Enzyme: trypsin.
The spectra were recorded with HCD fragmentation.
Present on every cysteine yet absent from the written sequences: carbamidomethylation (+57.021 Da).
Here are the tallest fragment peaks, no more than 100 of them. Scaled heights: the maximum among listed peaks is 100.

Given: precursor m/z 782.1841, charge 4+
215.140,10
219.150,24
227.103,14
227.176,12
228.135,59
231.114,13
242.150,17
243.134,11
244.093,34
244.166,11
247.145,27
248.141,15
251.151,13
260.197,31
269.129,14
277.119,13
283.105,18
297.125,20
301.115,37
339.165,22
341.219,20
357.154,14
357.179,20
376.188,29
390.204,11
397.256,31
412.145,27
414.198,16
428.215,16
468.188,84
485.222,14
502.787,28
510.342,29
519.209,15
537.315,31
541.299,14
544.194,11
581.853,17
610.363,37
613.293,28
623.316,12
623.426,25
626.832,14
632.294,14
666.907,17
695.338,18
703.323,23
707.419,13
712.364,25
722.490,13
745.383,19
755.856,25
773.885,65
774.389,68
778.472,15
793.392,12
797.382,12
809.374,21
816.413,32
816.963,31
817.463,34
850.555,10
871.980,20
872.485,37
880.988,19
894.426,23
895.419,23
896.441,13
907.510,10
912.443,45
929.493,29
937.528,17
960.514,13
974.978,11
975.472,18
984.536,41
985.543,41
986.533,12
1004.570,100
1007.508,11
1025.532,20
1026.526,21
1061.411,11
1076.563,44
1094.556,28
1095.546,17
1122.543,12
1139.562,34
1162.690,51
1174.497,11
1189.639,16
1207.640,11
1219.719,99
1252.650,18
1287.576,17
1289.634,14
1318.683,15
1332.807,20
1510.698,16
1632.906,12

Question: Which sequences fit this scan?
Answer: INEGAQVAEINLLQGGGEIGPNTQVILHLK (very strong)

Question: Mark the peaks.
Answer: 228.135 = b2, 244.093 = int GGE, 260.197 = y2, 283.105 = int NEG-H2O, 301.115 = int NEG, 339.165 = b3-H2O, 341.219 = int INL, 357.179 = b3, 397.256 = y3, 414.198 = b4, 428.215 = int QVAE, 510.342 = y4, 581.853 = y10 2+, 610.363 = y11 2+, 613.293 = b6, 623.426 = y5, 666.907 = y12 2+, 695.338 = b7-NH3, 712.364 = b7, 722.490 = y6, 816.963 = y16 2+, 817.463 = y16 2+ iso1, 850.555 = y7, 871.980 = y17-H2O 2+, 872.485 = y17-NH3 2+, 880.988 = y17 2+, 894.426 = b9-H2O, 895.419 = b9-NH3, 912.443 = b9, 937.528 = y18 2+, 985.543 = y19-NH3 2+, 1007.508 = b10-H2O, 1025.532 = b10, 1122.543 = b11-NH3, 1139.562 = b11, 1162.690 = y10, 1219.719 = y11, 1252.650 = b12, 1332.807 = y12, 1632.906 = y16

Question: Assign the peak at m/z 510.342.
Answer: The ion y4 accounts for m/z 510.342: the last 4 residues (LHLK), charge 1+.

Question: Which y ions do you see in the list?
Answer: y2, y3, y4, y5, y6, y7, y10, y11, y12, y16, y17 and y18.

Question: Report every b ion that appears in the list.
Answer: b2, b3, b4, b6, b7, b9, b10, b11 and b12.

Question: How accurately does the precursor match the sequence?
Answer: The calculated m/z is 782.1793, so the error is +6.1 ppm.